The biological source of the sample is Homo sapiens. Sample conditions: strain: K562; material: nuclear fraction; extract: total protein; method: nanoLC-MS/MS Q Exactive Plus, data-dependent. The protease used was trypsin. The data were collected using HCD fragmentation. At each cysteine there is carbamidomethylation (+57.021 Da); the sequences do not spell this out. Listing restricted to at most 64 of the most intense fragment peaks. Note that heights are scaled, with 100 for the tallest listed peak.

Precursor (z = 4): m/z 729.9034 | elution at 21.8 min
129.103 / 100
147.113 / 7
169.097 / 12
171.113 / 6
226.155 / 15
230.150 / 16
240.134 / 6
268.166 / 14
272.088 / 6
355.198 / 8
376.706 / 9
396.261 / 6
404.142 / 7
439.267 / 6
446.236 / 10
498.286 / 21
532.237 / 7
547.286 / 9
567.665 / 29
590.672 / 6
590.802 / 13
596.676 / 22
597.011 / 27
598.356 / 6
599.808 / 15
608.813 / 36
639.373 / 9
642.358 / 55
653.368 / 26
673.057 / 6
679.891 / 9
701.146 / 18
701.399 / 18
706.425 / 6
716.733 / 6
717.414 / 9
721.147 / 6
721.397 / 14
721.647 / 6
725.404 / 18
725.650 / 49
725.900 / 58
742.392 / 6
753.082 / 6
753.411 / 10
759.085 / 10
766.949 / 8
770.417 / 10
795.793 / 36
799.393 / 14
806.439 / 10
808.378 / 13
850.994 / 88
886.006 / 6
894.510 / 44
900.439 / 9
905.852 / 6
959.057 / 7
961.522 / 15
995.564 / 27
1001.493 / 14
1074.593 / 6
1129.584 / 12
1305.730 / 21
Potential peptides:
  N(deam)SSNKPAVTTKSPAVKPAAAPKQPVGGGQK (leaning, 70%)
  NSSN(deam)KPAVTTKSPAVKPAAAPKQPVGGGQK (doubtful, 25%)
Too few site-determining ions to place the modification firmly.
Measured neutral mass: 2915.584 Da
What each peak is for the first candidate: y1 +K at 147.113; y5 at 446.236; y7 +PV at 642.358; y8 +Q at 770.417; y10 +PK at 995.564; y10++ at 498.286; y14 at 1305.730; y14++ at 653.368; y15++ +K at 717.414; y16++ +V at 766.949; y18++ +PA at 850.994; y18+++ at 567.665; y19++ +S at 894.510; y19+++ at 596.676; y20+++ +K at 639.373; y21+++ +T at 673.057; y25+++ at 795.793; y29++++ at 701.146; b4 at 404.142; b5 +K at 532.237; b8 +PAV at 799.393; b9 +T at 900.439; b10 +T at 1001.493; b11 +K at 1129.584; b12++ +S at 608.813; b15++ +PAV at 742.392; b16++ +K at 806.439; b20++ at 961.522; b23+++ +PKQ at 759.085; y1-H2O at 129.103; y19-NH3++ at 886.006; b3-H2O at 272.088; b12-H2O++ at 599.808; prec-H2O++++ at 725.404; prec-NH3++++ at 725.650; PA internal at 169.097; AV internal at 171.113; KP internal at 226.155; TK internal at 230.150; PAA internal at 240.134; PAV internal at 268.166; SPAV internal at 355.198; KPAV internal at 396.261; PAVTTK internal at 598.356; y19+++ isotope at 597.011; y29++++ isotope at 701.399; prec-NH3++++ isotope at 725.900